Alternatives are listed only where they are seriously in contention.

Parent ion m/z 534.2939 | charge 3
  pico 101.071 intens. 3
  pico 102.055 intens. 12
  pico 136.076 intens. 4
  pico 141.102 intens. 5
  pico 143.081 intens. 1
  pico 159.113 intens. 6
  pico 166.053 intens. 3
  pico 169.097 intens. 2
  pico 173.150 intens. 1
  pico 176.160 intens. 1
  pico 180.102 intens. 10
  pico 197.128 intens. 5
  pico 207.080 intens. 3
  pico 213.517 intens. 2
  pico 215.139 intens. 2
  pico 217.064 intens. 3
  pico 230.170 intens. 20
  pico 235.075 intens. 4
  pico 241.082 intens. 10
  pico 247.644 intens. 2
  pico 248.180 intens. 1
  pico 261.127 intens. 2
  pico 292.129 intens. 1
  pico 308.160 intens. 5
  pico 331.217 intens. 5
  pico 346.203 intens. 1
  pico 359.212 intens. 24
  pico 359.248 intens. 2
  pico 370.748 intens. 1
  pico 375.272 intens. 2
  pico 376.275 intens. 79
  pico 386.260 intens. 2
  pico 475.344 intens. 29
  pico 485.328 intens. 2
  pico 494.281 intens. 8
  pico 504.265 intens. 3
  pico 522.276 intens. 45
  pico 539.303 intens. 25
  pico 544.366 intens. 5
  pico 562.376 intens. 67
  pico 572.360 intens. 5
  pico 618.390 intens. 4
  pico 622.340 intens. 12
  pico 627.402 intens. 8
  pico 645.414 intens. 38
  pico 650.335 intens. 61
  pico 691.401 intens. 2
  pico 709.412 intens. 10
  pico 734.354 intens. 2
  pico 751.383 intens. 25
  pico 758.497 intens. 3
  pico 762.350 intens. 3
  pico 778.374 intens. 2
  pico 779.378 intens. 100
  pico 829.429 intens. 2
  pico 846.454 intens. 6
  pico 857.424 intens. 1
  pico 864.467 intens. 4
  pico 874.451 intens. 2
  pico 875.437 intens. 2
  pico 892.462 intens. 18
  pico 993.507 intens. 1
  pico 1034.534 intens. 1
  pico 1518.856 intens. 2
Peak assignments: 376.28 (y1), 475.34 (y2), 562.38 (y3), 709.41 (y4), 359.21 (b1), 522.28 (b2), 650.34 (b3), 779.38 (b4), 892.46 (b5), 359.25 (y1-NH3), 544.37 (y3-H2O), 645.41 (y4-CH4SO), 691.40 (y4-H2O), 346.20 (y4-H2O 2+), 758.50 (y5-CH4SO), 504.27 (b2-H2O), 762.35 (b4-NH3), 874.45 (b5-H2O), 875.44 (b5-NH3), 331.22 (a1), 494.28 (a2), 622.34 (a3), 751.38 (a4), 864.47 (a5), 207.08 (internal-M[Oxidation]S-CO), 217.06 (internal-M[Oxidation]S-H2O), 235.08 (internal-M[Oxidation]S), 261.13 (internal-LM[Oxidation]), 292.13 (internal-YQ), 101.07 (immonium Q), 102.06 (immonium E), 136.08 (immonium Y), 230.17 (tag ion)
Possible sequences:
#1 [TMT6plex]-EYQELM[Oxidation]SVK[TMT6plex] [secure]
Elemental formula: C65[13C]8H119N13[15N]2O22S | Backbone bonds with an ion: 8 of 8 | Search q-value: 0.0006 | Precursor neutral mass: 1599.860 Da

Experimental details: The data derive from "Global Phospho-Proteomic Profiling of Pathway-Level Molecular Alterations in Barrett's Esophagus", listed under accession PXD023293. Source species: Homo sapiens. Sample details: material: esophageal biopsy; multiplexed: Barrett's esophagus, paired adjacent normal and non-Barrett's control biopsies. The sample was digested using trypsin. Instrument = Q Exactive HF-X. Fragments with a clear isotope pattern were recalculated as singly charged ions.